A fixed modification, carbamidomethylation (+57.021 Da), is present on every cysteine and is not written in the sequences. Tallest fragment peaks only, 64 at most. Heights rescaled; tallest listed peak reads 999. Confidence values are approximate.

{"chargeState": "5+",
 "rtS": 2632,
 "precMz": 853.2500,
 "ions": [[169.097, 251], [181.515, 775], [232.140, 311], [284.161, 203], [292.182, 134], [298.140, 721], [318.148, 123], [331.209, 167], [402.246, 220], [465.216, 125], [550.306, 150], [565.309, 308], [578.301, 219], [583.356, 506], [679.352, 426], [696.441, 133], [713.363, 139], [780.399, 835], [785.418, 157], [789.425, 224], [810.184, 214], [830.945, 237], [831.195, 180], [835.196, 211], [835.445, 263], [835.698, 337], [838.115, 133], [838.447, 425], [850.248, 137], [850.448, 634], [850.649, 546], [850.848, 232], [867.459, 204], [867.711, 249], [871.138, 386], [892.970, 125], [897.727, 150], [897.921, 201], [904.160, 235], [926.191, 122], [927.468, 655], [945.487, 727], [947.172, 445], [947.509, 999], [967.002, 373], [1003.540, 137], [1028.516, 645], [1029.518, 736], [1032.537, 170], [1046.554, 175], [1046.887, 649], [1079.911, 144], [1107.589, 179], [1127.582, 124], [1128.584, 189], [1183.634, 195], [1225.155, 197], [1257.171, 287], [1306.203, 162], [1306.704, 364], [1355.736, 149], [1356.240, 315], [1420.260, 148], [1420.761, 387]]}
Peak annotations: 232.140 is y2 +GR; 331.209 is y3 +V; 402.246 is y4 +A; 565.309 is y5 +Y; 679.352 is y6 +N; 780.399 is y7 +T; 927.468 is y8 +F; 1028.516 is y9 +T; 1127.582 is y10 +V; 284.161 is b3-18; 298.140 is internal EPA; 1029.518 is y9 M+1
Ranking:
* TTVLEGVKPPIKADMTSRPDQVFVVEPAEVTFTNYAVGR [0.60]
Observed mass: 4261.214 Da

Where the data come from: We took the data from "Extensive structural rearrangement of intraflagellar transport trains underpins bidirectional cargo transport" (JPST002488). The sample was taken from Chlamydomonas reinhardtii. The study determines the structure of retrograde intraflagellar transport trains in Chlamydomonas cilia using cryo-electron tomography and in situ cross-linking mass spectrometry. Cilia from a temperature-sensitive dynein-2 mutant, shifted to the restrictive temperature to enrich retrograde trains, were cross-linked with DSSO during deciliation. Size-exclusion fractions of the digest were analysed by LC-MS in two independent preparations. Conditions of this sample: strain: CC-4422 (dhc1b-3, mt+); genotype: dhc1b-3 temperature-sensitive dynein-2 heavy chain mutant; material: cilia; treatment: 34 °C for 10 hours, in situ DSSO cross-linking; medium: Tris-acetate-phosphate (TAP); extract: DSSO cross-linked peptides, size exclusion chromatography fraction; fraction: SEC B2. Protease: trypsin. Which instrument? Orbitrap Eclipse.